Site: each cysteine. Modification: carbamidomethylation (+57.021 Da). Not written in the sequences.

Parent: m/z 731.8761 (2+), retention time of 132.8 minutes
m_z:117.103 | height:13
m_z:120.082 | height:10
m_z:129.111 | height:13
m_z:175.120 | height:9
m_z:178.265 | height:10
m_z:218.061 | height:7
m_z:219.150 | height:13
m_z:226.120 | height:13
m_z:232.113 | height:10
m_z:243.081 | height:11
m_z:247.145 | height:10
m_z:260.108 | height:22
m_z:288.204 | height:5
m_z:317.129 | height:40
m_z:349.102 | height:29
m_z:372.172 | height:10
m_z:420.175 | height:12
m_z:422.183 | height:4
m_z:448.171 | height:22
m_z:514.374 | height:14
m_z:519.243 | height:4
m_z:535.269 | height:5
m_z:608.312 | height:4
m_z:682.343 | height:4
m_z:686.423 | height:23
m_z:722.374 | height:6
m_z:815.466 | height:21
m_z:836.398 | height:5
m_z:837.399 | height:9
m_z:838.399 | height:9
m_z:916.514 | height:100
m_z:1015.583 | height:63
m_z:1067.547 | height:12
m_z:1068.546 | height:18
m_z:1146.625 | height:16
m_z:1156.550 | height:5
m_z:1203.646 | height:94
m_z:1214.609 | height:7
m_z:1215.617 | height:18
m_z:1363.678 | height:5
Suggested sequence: VCGMVTEGDLLLR
Chance of being right: 99%
Close rivals: nothing close
Modified residues: only the fixed ones
Molecular formula: C61H107N17O20S2
Mass error: +3.9 ppm
Explained intensity: 70%
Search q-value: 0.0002
Source protein: Hypothetical conserved protein (RHE_PF00490, Q2JYF6)
Residues the ladder does not order: G8-D9
Annotation: 175.120 is y1, 218.061 is CG internal, 232.113 is a2, 260.108 is b2, 288.204 is y2, 317.129 is b3, 349.102 is CGM internal, 420.175 is a4, 448.171 is b4, 514.374 is y4, 682.343 is y12^2, 686.423 is y6, 815.466 is y7, 916.514 is y8, 1015.583 is y9, 1146.625 is y10, 1203.646 is y11, 1363.678 is y12

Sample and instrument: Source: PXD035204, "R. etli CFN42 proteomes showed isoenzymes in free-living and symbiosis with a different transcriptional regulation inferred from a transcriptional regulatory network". Sample organism: Rhizobium etli CFN 42. Digestion: trypsin. Tandem mass spectra were obtained on LTQ by means of HCD fragmentation.